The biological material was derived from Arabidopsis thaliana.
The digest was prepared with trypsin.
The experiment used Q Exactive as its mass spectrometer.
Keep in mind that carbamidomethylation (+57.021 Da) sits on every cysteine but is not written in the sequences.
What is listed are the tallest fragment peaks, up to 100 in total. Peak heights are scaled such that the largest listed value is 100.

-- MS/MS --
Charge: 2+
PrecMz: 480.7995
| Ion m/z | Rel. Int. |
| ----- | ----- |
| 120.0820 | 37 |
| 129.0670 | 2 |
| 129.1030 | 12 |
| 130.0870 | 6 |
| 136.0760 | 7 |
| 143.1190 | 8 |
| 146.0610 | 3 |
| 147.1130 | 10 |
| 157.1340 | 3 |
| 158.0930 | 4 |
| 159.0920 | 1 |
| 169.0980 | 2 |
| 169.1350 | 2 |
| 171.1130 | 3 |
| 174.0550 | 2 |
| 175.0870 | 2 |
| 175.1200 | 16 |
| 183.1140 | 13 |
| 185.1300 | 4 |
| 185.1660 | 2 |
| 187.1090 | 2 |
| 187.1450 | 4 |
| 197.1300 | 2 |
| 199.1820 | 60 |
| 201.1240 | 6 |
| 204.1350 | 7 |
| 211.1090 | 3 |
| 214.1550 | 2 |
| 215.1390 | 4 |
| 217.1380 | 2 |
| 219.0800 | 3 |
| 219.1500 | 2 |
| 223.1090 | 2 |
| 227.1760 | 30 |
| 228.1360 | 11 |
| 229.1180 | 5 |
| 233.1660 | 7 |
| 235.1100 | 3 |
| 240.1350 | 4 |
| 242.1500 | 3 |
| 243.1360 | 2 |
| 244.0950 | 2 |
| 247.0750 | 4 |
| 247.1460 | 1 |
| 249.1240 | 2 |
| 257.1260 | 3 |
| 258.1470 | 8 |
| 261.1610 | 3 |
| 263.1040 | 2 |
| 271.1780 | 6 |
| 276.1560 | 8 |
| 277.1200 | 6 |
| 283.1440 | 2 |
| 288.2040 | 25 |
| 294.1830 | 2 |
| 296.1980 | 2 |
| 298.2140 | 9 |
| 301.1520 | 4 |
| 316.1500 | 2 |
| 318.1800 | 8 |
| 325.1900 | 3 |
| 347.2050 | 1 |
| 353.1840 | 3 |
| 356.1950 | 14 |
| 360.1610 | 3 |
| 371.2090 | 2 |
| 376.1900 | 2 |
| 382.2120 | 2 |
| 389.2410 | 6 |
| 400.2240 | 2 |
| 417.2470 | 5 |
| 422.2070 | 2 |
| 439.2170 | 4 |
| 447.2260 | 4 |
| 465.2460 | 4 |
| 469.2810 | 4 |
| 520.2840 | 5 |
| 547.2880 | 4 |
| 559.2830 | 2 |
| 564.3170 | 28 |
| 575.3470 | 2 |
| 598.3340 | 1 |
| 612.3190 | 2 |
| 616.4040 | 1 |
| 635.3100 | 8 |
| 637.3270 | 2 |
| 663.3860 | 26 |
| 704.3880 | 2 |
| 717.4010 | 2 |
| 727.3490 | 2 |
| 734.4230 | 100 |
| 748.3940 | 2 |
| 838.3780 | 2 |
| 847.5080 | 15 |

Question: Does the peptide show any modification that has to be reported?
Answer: Modifications to report: none.

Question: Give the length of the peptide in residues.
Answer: The peptide has 8 residues.

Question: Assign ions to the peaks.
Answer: y(1)+ at 175.1200 | y(2)+ at 288.2040 | y(3)+ at 417.2470 | y(4)+ at 564.3170 | y(5)+ at 663.3860 | y(6)+ at 734.4230 | y(7)+ at 847.5080 | b(2)+ at 227.1760 | b(3)+ at 298.2140 | y(1)-NH3+ at 158.0930 | y(2)-NH3+ at 271.1780 | y(3)-NH3+ at 400.2240 | y(4)-NH3+ at 547.2880 | y(6)-NH3+ at 717.4010 | a(2)+ at 199.1820 | internal AV-CO at 143.1190 | internal LA-CO at 157.1340 | internal AV at 171.1130 | internal LA at 185.1300 | internal EL-CO at 215.1390 | internal VF-CO at 219.1500 | internal EL at 243.1360 | internal VF at 247.1460 | internal FE-CO at 249.1240 | internal FE at 277.1200 | internal AVF at 318.1800 | internal VFE at 376.1900 | internal AVFE at 447.2260 | imm F at 120.0820

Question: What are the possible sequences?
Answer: LLAVFELR
Certainty: very high

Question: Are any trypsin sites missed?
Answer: None present.

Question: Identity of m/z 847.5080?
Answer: mz=847.5080; ion=y(7)+; description=the last 7 residues (LAVFELR), charge 1+